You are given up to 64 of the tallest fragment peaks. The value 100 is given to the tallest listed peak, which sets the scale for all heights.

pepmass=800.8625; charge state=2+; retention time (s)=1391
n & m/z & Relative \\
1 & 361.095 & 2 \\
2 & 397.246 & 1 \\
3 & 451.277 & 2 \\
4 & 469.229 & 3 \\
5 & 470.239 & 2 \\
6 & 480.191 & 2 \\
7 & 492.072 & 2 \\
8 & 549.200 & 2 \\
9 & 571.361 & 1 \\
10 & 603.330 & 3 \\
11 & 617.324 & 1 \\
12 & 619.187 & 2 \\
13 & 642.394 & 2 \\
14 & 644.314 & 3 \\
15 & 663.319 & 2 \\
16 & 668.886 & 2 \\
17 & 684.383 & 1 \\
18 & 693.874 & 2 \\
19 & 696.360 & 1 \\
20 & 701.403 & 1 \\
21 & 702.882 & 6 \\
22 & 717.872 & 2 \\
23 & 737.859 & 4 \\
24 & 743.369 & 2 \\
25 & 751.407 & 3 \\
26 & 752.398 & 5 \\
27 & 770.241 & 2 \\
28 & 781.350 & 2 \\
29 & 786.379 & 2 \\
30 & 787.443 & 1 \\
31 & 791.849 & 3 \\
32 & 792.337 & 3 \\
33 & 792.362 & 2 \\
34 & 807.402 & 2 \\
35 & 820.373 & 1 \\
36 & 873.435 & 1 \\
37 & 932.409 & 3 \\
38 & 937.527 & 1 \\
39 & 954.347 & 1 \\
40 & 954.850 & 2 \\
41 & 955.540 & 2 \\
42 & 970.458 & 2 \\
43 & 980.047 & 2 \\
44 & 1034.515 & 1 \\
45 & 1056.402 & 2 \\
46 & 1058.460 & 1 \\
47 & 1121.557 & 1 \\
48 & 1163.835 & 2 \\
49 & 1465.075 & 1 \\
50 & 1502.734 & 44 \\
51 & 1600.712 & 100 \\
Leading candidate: S[Phospho]IGAASPRPQS[Phospho]LEK
Conf.: 0.90
Formula: C61H107N19O27P2
Matched intensity: 7%
Species: Homo sapiens
Observed mass: 1599.710 Da
Labelled peaks:
y7++ 469.229
b5 480.191
b6-H2O 549.200
y6 781.350
p-H2O++ 791.849
p-NH3++ 792.337
b8 820.373
y8 1034.515
y9 1121.557

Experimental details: The sample derives from Homo sapiens. Sample details: strain: HEK293T; material: cell lysate; extract: TiO2 phosphopeptide enrichment; genotype: GFP only (control). The proteins underwent trypsin digestion.